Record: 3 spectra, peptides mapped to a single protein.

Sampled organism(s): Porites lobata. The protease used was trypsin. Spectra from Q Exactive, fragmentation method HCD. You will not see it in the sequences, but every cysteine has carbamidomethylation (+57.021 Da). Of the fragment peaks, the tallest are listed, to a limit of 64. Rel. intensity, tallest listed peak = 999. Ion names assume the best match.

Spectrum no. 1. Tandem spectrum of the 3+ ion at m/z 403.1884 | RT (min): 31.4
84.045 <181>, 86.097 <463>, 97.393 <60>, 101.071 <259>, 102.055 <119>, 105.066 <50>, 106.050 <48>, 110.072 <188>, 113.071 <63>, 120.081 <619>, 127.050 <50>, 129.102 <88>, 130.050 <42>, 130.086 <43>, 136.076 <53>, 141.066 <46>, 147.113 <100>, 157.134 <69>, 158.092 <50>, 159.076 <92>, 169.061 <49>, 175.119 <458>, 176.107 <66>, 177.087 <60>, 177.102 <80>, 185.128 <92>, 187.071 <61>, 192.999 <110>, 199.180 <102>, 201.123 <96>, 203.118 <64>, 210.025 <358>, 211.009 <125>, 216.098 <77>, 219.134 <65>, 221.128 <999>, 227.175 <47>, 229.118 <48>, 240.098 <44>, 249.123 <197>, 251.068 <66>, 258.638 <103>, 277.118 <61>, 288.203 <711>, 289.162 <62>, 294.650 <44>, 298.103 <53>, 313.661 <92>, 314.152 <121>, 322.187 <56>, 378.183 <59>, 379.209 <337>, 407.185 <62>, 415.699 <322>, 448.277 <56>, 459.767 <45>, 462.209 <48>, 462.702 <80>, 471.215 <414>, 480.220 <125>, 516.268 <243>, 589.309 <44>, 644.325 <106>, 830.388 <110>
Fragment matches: y1 = 175.119 | y2 = 322.187 | y3 = 379.209 | y4 = 516.268 | y4++ = 258.638 | y5 = 644.325 | y7 = 830.388 | y7++ = 415.699 | y8++ = 480.220 | b2 = 249.123 | y1-NH3 = 158.092 | y5-NH3++ = 314.152 | y6-H2O++ = 378.183 | y7-NH3++ = 407.185 | y8-H2O++ = 471.215 | a2 = 221.128 | int EG-CO = 159.076 | int EG-H2O = 169.061 | int EG = 187.071 | int FE = 277.118 | immonium E-H2O = 84.045 | immonium Q = 101.071 | immonium E = 102.055 | immonium H = 110.072 | immonium F = 120.081
Sequence: TFEGEQHGFR
Reliability: high

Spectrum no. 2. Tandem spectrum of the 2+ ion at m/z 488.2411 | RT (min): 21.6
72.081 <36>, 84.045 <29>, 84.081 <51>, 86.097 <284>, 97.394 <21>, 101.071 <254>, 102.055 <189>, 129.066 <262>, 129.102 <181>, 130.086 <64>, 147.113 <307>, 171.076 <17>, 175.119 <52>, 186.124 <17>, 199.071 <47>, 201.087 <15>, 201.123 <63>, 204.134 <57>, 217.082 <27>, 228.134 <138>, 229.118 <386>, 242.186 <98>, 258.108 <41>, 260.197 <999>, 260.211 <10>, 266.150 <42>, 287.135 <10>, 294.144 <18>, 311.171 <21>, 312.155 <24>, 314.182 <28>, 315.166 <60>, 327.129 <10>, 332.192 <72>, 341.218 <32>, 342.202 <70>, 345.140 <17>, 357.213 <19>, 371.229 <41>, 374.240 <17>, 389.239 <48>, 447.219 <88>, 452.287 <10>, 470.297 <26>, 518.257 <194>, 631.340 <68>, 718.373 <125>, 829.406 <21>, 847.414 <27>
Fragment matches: y1 = 147.113 | y2 = 204.134 | y3 = 332.192 | y4 = 447.219 | y5 = 518.257 | y6 = 631.340 | y7 = 718.373 | y8 = 847.414 | b2 = 129.066 | b3 = 258.108 | b4 = 345.140 | y1-H2O = 129.102 | y1-NH3 = 130.086 | y2-H2O = 186.124 | y3-H2O = 314.182 | y3-NH3 = 315.166 | y8-H2O = 829.406 | b4-H2O = 327.129 | a2 = 101.071 | int ES-H2O = 199.071 | int AE = 201.087 | int SL = 201.123 | int ES = 217.082 | immonium E-H2O = 84.045 | immonium K-NH3 = 84.081 | immonium L/I = 86.097 | immonium E = 102.055
Sequence: GAESLADQGK
Reliability: high

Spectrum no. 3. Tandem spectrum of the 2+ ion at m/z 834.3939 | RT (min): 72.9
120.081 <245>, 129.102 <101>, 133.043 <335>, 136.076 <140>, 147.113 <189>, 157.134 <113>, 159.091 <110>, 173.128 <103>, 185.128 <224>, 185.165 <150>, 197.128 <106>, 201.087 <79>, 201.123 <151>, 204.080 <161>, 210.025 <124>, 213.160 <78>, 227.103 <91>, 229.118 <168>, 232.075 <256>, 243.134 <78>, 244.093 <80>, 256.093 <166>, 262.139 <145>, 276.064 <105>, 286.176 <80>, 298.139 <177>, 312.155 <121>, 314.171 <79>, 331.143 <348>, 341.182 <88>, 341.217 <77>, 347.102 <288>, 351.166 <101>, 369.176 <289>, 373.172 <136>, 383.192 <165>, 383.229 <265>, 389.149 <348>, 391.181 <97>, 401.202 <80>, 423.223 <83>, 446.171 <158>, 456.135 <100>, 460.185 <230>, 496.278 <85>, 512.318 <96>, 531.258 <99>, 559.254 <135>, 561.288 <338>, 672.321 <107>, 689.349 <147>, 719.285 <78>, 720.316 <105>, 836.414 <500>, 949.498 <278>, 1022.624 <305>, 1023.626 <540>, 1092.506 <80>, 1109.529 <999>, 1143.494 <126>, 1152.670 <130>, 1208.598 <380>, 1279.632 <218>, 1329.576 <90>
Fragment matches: y1 = 147.113 | y2 = 262.139 | y3 = 391.181 | y5 = 561.288 | y6 = 689.349 | y7 = 836.414 | y8 = 949.498 | y9 = 1109.529 | y10 = 1208.598 | y11 = 1279.632 | b2 = 229.118 | b3 = 389.149 | b4 = 460.185 | b5 = 559.254 | b6 = 719.285 | y1-H2O = 129.102 | y3-H2O = 373.172 | y6-NH3 = 672.321 | y9-NH3 = 1092.506 | a2 = 201.123 | a5 = 531.258 | int CA-CO = 204.080 | int CA = 232.075 | int LE = 243.134 | int DC = 276.064 | int CAV = 331.143 | int DCA = 347.102 | int DCAV = 446.171 | immonium F = 120.081 | immonium C(cam) = 133.043
Sequence: LDCAVCIFQGLEDK
Reliability: high

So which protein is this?
Peptidase S9 prolyl oligopeptidase catalytic domain-containing protein (PLOB_00029391, A0ABN8NVU3).

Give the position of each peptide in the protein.
GAESLADQGK (484-493), LDCAVCIFQGLEDK (575-588), TFEGEQHGFR (613-622).

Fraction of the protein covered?
The sequence coverage is 34 of 662 residues, equal to 5%.